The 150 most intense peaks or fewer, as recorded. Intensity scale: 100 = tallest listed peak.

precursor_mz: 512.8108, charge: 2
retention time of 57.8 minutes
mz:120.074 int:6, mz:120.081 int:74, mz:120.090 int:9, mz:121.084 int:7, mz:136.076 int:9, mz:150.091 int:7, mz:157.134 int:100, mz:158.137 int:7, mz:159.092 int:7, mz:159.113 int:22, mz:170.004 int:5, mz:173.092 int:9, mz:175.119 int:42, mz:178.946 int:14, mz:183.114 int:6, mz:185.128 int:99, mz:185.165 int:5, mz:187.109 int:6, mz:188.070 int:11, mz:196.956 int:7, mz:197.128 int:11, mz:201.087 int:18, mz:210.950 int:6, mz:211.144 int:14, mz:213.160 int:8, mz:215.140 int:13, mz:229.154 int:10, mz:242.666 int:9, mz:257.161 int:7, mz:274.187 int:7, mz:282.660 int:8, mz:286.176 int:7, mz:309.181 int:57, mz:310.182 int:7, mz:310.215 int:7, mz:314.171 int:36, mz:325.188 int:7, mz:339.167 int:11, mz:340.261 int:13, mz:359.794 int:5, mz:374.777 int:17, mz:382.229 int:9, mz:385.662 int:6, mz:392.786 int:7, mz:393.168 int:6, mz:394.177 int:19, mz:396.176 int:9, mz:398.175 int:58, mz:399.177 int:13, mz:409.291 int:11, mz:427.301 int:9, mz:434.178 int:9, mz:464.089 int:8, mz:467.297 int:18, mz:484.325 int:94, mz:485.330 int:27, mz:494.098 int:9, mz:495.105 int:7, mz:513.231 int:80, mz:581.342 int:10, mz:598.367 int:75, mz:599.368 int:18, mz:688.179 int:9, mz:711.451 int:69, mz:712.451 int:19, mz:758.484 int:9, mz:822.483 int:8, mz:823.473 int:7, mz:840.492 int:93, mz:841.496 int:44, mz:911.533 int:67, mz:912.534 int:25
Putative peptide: LAELNPLVR (very high, 99%)
Modifications: none; Formula: C46H81N13O13; Theoretical neutral mass: 1023.6077 Da; Intensity explained: 60%; Bonds covered: 7 of 8; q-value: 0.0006; From protein: E1 ubiquitin-activating enzyme (PTSG_08720, F2UKH6); Protein's organism: Salpingoeca rosetta; Neutral mass: 1023.607 Da; Stretches of unproven order: P6-L7
Peaks accounted for:
157.13  a2
185.13  b2
484.33  y4
840.49  y7
598.37  y5
711.45  y6
911.53  y8
841.50  y7 13C
175.12  y1
314.17  b3
485.33  y4 13C
912.53  y8 13C
712.45  y6 13C
599.37  y5 13C
201.09  AE internal
467.30  y4-NH3
211.14  PL internal
581.34  y5-NH3
173.09  AE-CO internal
242.67  y4(2+)
822.48  y7-H2O
213.16  LV internal
257.16  y2-NH3
325.19  LNP internal
158.14  a2 13C
823.47  y7-NH3
286.18  a3
310.22  PLV internal
274.19  y2
185.17  LV-CO internal

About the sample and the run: Proteolysis was carried out with trypsin.